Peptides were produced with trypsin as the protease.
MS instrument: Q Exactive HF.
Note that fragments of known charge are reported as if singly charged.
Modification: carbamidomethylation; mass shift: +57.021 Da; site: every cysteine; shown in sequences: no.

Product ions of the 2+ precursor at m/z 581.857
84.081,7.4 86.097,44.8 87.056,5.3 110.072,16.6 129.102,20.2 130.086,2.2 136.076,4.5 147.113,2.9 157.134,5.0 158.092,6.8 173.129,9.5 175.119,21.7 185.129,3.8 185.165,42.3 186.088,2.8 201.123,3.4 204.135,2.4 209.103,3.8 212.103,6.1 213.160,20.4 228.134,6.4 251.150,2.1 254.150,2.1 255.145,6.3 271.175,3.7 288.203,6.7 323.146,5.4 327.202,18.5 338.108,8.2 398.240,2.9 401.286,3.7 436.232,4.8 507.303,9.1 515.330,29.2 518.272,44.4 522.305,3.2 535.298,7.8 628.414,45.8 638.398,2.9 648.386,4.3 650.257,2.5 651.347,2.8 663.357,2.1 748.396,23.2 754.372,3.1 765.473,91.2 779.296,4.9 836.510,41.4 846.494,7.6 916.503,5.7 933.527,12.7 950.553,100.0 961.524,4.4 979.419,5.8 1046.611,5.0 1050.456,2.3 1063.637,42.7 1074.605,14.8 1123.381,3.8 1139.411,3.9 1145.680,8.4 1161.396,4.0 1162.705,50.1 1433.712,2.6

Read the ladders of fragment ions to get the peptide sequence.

The precursor sits at m/z 581.857 with charge 2+, so the neutral mass is 1161.699 Da.

y series, C-terminal end first, starting from the mass of water plus a proton (19.018):
y1 175.119: +156.101 = R
y2 288.203: +113.084 = L/I
y3 401.286: +113.083 = L/I
y4 515.330: +114.044 = N
y5 628.414: +113.084 = L/I
y6 765.473: +137.059 = H
y7 836.510: +71.037 = A
y8 950.553: +114.043 = N
y9 1063.637: +113.084 = L/I
How far from the last y ion to MH+? 99.07 = V

b series (read from the N-terminus; start 1.007, a proton):
b2 213.160: +212.153 = a gap that may be L/I + V (this step gives no order)
b3 327.202: +114.042 = N
b4 398.240: +71.038 = A
b5 535.298: +137.058 = H
b6 648.386: +113.088 = L/I

The match is the peptide VLNAHINIIR. Its calculated mass is 1161.698 Da. Telling L from I takes more than these masses.

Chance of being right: 0.99
Peak annotations: 950.553 y8, 765.473 y6, 1162.705 prec, 628.414 y5, 86.097 imm L/I, 518.272 b5-NH3, 1063.637 y9, 185.165 a2, 836.510 y7, 515.330 y4, 175.119 y1, 213.160 b2, 327.202 b3, 110.072 imm H, 933.527 y8-NH3, 507.303 a5, 535.298 b5, 158.092 y1-NH3, 288.203 y2, 228.134 internal LN, 323.146 internal NAH, 87.056 imm N, 1046.611 y9-NH3, 436.232 internal LNAH, 648.386 b6, 209.103 internal AH, 271.175 y2-NH3, 401.286 y3, 398.240 b4, 186.088 internal NA, 251.150 internal HI